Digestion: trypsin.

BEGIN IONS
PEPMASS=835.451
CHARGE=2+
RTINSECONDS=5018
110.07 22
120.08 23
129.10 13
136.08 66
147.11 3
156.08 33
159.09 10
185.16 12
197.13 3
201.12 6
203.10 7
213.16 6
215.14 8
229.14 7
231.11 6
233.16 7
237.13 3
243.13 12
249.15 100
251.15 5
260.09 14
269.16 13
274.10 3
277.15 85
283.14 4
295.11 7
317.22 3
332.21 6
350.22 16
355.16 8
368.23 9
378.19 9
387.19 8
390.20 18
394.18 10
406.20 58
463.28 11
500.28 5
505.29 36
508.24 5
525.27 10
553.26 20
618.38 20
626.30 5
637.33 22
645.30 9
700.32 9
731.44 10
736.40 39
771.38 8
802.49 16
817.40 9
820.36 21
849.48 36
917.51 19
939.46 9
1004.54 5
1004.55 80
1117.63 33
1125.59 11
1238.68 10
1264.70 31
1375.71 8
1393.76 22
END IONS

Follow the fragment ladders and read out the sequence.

Precursor at m/z 835.451 and 2+, hence neutral mass 1668.887 Da.

Reading the y ions from the C-terminus, with water plus a proton (19.018) as the start:
y1 156.08: +137.06 = H
y2 269.16: +113.08 = L/I
y3 368.23: +99.07 = V
y4 505.29: +137.06 = H
y5 618.38: +113.09 = L/I
y7 802.49: +184.11 = tentatively A + L/I, order unknown
y8 917.51: +115.02 = D
y9 1004.55: +87.04 = S
y10 1117.63: +113.08 = L/I
y11 1264.70: +147.07 = F
y12 1393.76: +129.06 = E
Between the last y ion and the whole peptide (MH+): 276.13 = tentatively L/I + Y, order unknown

b-ion series, N-terminus onward, starting at 1.007 (a proton):
b ion 406.20: +405.19 = a gap, not read here
b ion 553.26: +147.06 = F
b ion 939.46: +386.20 = a gap, not read here

From b 939.46, y 802.49 and the neutral mass: 71.05 = A
From b 939.46, y 618.38 and the neutral mass: 113.06 = L/I

These singly charged ions give only part of the sequence: {276.13}EFLSDALLHVLH. L = Leu or Ile.

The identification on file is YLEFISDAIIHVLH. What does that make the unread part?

- YL: calculated 276.147, observed 276.13
The whole peptide comes to 1668.888 Da, against 1668.887 measured.

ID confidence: confident, 99%
Assignments: 110.07 = imm. H, 120.08 = imm. F, 136.08 = imm. Y, 156.08 = y1, 201.12 = int IS, 215.14 = int LE-CO, 237.13 = int HV, 243.13 = int LE, 251.15 = y2-H2O, 269.16 = y2, 274.10 = int SDA, 350.22 = y3-H2O, 368.23 = y3, 387.19 = int ISDA, 390.20 = int LEF, 406.20 = b3, 505.29 = y4, 525.27 = a4, 553.26 = b4, 618.38 = y5, 802.49 = y7, 917.51 = y8, 939.46 = b8, 1004.55 = y9, 1117.63 = y10, 1264.70 = y11, 1393.76 = y12